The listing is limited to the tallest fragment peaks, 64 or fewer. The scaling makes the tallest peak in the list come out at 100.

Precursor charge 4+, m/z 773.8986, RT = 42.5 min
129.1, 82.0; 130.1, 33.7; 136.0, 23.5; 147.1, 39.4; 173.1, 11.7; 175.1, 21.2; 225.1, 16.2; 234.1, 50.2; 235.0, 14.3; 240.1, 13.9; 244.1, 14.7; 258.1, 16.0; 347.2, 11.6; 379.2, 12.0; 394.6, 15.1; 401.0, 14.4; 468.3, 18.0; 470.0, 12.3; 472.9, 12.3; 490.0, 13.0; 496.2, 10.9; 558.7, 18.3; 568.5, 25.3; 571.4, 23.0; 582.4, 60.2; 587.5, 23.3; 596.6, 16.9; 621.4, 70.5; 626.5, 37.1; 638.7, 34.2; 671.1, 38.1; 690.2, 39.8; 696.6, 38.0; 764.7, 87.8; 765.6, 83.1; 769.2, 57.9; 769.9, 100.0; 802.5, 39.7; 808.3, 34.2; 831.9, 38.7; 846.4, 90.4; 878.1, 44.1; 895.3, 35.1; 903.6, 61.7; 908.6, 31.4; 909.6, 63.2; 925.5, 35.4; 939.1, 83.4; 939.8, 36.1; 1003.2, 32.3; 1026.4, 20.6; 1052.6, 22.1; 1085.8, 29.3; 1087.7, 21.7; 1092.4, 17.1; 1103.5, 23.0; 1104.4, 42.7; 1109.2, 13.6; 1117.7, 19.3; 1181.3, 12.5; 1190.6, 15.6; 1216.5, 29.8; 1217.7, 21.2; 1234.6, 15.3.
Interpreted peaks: 147.1 y1; 234.1 y2; 347.2 y3; 1103.5 y9; 1216.5 y10; 808.3 y21³⁺; 173.1 b2; 1026.4 b9; 582.4 b10²⁺; 696.6 b12²⁺; 846.4 b15²⁺; 903.6 b16²⁺; 939.1 b17²⁺; 626.5 b17³⁺; 1181.3 b21²⁺; 129.1 y1-H2O; 1217.7 y10 isotope
What it could be:
1. TAQRVDLQNHLDTAQNALQDKQQELSK: confident, 99%
Modified residues: none
Formula: C128H214N42O47
Mass error: +0.2 ppm
Explained intensity: 33%
Bond coverage: 13 of 26

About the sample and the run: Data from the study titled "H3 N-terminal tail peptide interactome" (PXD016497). The sample under study is from Xenopus laevis. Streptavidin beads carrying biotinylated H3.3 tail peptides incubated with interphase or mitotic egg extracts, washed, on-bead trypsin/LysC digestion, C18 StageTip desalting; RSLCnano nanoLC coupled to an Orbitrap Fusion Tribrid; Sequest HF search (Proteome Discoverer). Conditions of this sample: material: egg extract; extract: biotinylated H3.3 N-terminal tail peptide pull-down, streptavidin beads. The peptides result from digestion with trypsin. Precursors were fragmented using HCD. Fragment masses are of low resolution, good to about 0.5 m/z.